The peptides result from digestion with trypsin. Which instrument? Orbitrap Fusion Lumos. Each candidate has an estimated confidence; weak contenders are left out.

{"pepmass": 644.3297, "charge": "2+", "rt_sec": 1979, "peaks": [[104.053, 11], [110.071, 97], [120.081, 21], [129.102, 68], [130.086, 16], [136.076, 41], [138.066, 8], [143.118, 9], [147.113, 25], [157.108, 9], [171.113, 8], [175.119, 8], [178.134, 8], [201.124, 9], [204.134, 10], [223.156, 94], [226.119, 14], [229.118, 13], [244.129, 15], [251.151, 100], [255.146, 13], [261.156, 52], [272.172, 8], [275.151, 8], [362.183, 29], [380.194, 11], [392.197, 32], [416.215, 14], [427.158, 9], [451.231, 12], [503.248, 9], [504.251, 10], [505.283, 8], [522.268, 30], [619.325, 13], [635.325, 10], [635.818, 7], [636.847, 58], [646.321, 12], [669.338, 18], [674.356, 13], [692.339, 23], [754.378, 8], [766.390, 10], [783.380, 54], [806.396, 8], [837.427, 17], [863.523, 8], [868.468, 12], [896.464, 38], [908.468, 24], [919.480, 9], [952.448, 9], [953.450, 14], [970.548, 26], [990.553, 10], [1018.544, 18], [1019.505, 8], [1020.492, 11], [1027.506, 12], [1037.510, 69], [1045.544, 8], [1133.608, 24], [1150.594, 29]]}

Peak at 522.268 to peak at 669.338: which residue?
A difference of 147.070 is observed; it matches phenylalanine (F), residue mass 147.068.

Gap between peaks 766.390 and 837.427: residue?
Peak-to-peak difference 71.037; matches alanine (A), residue mass 71.037.

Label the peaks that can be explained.
147.11 = y1; 261.16 = y2; 392.20 = y3; 505.28 = y4; 619.33 = y5; 766.39 = y6; 837.43 = y7; 908.47 = y8; 1037.51 = y9; 1150.59 = y10; 251.15 = b2; 380.19 = b3; 451.23 = b4; 522.27 = b5; 669.34 = b6; 783.38 = b7; 896.46 = b8; 1027.51 = b9; 129.10 = y1-H2O; 130.09 = y1-NH3; 244.13 = y2-NH3; 1019.51 = y9-H2O; 1020.49 = y9-NH3; 362.18 = b3-H2O; 223.16 = a2; 868.47 = a8; 635.33 = p-H2O++; 635.82 = p-NH3++; 104.05 = imm M; 110.07 = imm H; 120.08 = imm F

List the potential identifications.
  HLEAAFNLMNK (0.99)

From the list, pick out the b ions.
b2, b3, b4, b5, b6, b7, b8 and b9.

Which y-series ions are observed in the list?
y1, y2, y3, y4, y5, y6, y7, y8, y9 and y10.

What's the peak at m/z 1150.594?
That's y10 at m/z 1150.594, in other words the last 10 residues (LEAAFNLMNK), charge 1+.

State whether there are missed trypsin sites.
Zero missed sites.